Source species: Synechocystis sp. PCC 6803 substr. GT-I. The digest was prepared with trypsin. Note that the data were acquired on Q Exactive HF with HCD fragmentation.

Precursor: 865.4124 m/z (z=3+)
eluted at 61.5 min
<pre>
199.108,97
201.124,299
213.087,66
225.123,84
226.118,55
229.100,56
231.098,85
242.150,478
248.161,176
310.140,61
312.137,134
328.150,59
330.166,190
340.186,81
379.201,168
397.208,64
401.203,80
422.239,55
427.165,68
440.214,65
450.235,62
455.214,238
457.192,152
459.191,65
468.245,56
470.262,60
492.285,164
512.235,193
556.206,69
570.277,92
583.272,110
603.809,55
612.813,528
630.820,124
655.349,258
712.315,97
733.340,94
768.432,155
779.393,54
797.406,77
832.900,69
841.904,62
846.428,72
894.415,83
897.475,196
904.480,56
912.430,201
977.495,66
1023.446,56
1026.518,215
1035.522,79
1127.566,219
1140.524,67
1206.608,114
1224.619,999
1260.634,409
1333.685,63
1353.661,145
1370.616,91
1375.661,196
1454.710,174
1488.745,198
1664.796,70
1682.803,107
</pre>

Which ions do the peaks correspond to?
y10 (1224.619) | y10^2+ (612.813) | b2 (201.124) | y5 (655.349) | internal-PLED (455.214) | y9 (1127.566) | y8 (1026.518) | b9 (912.430) | y7 (897.475) | b3 (330.166) | y2 (248.161) | y12 (1454.710) | y3 (379.201) | y4 (492.285) | y6 (768.432) | internal-EPTE (457.192) | y11 (1353.661) | y10-H2O (1206.608) | y14 (1682.803) | internal-PT (199.108) | internal-PTEEIY (733.340) | internal-PTEEI (570.277) | b13 (1370.616) | internal-TE (231.098) | b9-H2O (894.415) | internal-PLE (340.186) | b4 (401.203) | b8 (797.406) | y14-H2O (1664.796) | y14-H2O^2+ (832.900) | b11 (1140.524) | internal-DP (213.087) | internal-PMTE (459.191) | b5-H2O (440.214) | internal-GPLE (397.208) | y14^2+ (841.904) | internal-TEP-H2O (310.140) | internal-TEP (328.150) | internal-PM (229.100) | y10-H2O^2+ (603.809) | internal-AGP (226.118) | b8-H2O (779.393)

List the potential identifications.
SIEAGPLEDPMTEPTEEIYLMTK - 0.99
Likely co-fragmented peptide: LQIDPQMMAELAEIK (2+, m/z 865.45): b2 (242.150) | b4 (470.262) | y8 (904.480) | y9 (1035.522) | y11 (1260.634) | y12 (1375.661) | y13 (1488.745)